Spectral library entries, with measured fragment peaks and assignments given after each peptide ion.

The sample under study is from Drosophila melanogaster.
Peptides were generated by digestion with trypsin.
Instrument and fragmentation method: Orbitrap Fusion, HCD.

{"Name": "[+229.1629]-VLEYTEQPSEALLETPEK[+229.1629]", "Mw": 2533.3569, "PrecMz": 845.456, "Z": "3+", "peaks": [[136.075,2023,"Y immonium"],[157.097,848,"internal PS-28"],[167.081,1887,"internal PS-18"],[175.119,493],[176.160,610],[185.092,1973,"internal PS"],[188.159,555],[199.180,682],[213.087,652,"internal TE-18"],[217.081,520,"internal SE"],[227.958,1040],[230.169,5736,"intact tag"],[231.097,710,"internal TE"],[240.098,623,"internal EQ-18"],[243.134,810,"internal LE"],[258.108,471,"internal EQ"],[288.119,920,"internal SEA"],[296.124,3015,"internal PSE-18"],[301.244,791,"a1"],[301.689,1027,"y3^2"],[314.134,2522,"internal PSE"],[315.259,627],[329.238,1721,"b1"],[343.253,730],[376.275,6046,"y1"],[385.171,2517,"internal PSEA"],[409.236,1027],[442.322,1499,"b2"],[472.297,1650],[473.757,936],[498.254,704,"internal PSEAL"],[505.317,1420,"y2"],[543.369,622,"a3"],[545.277,679],[571.365,4245,"b3"],[602.370,10000,"y3"],[658.395,702],[659.395,1198],[703.418,4021,"y4"],[716.427,598],[734.427,3612,"b4"],[804.465,469],[814.448,1234,"y5-18"],[817.465,1775,"b5-18"],[832.460,2699,"y5"],[835.474,2955,"b5"],[877.392,719],[927.534,503,"y6-18"],[936.524,883,"a6"],[945.544,1730,"y6"],[947.512,494],[964.518,4691,"b6"],[981.543,1501],[988.561,508],[1058.628,496,"y7"],[1064.581,1379,"a7"],[1074.562,674,"b7-18"],[1092.576,8991,"b7"],[1119.661,589],[1215.685,628],[1347.772,556],[1531.914,924],[1532.910,1199],[1535.902,686]]}
ID confidence: high, 99%

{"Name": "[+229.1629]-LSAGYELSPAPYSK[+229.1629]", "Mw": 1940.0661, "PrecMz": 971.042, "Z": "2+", "peaks": [[136.075,590,"Y immonium"],[156.819,352],[169.097,639,"internal PA"],[173.149,501],[176.159,852],[176.165,362],[186.153,486],[188.159,692],[227.961,2381],[230.170,10000,"intact tag"],[261.123,519,"internal PY"],[287.190,363],[315.259,2082,"a1"],[343.254,3702,"b1"],[347.180,355],[348.155,401,"internal PYS"],[376.275,2599,"y1"],[400.277,355],[402.291,525,"a2"],[430.078,368],[430.286,3261,"b2"],[463.307,3373,"y2"],[473.328,1300,"a3"],[501.322,1542,"b3"],[508.203,623],[558.344,1913,"b4"],[565.298,606],[566.299,726],[626.372,418,"y3"],[681.587,375],[693.413,1184,"a5"],[721.407,2339,"b5"],[723.423,8915,"y4"],[794.462,909,"y5"],[821.426,410],[822.454,757,"a6"],[850.450,5633,"b6"],[891.514,3505,"y6"],[892.516,3735,"y6 iso1"],[956.533,455],[962.537,656],[963.535,2319,"b7"],[964.539,2321,"b7 iso1"],[978.543,1809,"y7"],[1022.580,407],[1023.571,423],[1032.554,602,"b8-18"],[1033.561,1124],[1050.566,2028,"b8"],[1051.569,3106],[1092.630,662],[1191.666,704],[1218.654,679,"b10"],[1219.659,1428],[1271.740,360],[1367.642,381],[1441.760,604],[1479.768,373],[1581.825,544],[1599.820,591],[1712.913,501],[1766.935,617],[1783.948,1076],[1786.955,948]]}
ID confidence: high, 99%

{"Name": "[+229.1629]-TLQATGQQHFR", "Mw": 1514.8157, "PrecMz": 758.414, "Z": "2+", "peaks": [[110.071,7176,"H immonium"],[110.862,1125],[169.235,1087],[175.119,3921,"y1"],[176.160,1435],[194.072,1157],[210.264,1260],[227.963,6678],[230.170,10000,"intact tag"],[251.185,1070],[285.134,1530,"internal HF"],[303.222,3124,"a1"],[331.218,4650,"b1"],[385.063,1265],[416.306,1428,"a2"],[444.301,3331,"b2"],[480.393,1398],[572.360,4357,"b3"],[626.340,2518],[749.408,2441,"parent-18^2"],[749.900,5207,"parent-17^2"],[818.487,1528],[873.429,1523,"y7"],[929.522,2483,"b7"],[944.467,2928,"y8"],[1057.582,2539,"b8"],[1072.526,4195,"y9"],[1177.561,1453],[1185.609,2384,"y10"],[1286.655,2831],[1341.677,1367],[1357.690,6007],[1358.690,6935],[1360.702,2570],[1514.713,1504]]}
ID confidence: high, 99%